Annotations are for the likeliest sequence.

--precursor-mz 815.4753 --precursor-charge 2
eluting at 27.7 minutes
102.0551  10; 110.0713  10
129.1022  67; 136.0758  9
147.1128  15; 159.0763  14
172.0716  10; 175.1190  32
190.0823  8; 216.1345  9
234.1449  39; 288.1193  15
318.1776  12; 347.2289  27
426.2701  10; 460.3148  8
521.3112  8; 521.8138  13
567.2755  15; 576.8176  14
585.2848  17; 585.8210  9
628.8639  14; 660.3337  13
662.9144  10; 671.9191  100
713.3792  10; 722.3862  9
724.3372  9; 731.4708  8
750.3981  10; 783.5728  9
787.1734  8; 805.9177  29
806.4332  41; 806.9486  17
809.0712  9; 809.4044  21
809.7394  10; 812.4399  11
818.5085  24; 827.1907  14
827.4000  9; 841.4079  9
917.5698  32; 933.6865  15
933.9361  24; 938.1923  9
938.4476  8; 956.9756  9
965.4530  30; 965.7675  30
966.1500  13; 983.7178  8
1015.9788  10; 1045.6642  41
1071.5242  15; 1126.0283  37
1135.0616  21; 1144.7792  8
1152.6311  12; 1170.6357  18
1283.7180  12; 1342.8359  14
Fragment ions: Imm-E 102.0551, y1-H2O 129.1022, y1 147.1128, b2 159.0763, y2-H2O 216.1345, y2 234.1449, b3 288.1193, y3 347.2289, int PTVK 426.2701, y4 460.3148, b6-H2O 567.2755, b12-H2O++ 576.8176, b6 585.2848, b12++ 585.8210, y13-H2O++ 662.9144, y13++ 671.9191, b7 713.3792, y7 731.4708, b8 812.4399, y8 818.5085, y9 917.5698, y10 1045.6642, b12-H2O 1152.6311, b12 1170.6357, b13 1283.7180, y13 1342.8359
Suggested sequence: TGEPTVKVSGLTILSK 99%
Modified residues: none; Theoretical neutral mass: 1628.9349 Da; Share of listed intensity explained: 50%; Backbone bonds with an ion: 10 of 15; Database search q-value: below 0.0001; Source protein: Lysine--tRNA ligase (lysS, B2UQ97); Protein's organism: Akkermansia muciniphila; Neutral mass: 1628.936 Da

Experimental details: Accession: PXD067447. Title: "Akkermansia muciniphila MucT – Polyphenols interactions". The sample material stems from Akkermansia muciniphila ATCC BAA-835. Sample details: strain: MucT (ATCC BAA-835); material: cells; medium: basal medium; treatment: vehicle control; time: 21 h. Enzyme: trypsin. For these measurements the instrument was Orbitrap Exploris 480 and fragmentation was done by HCD.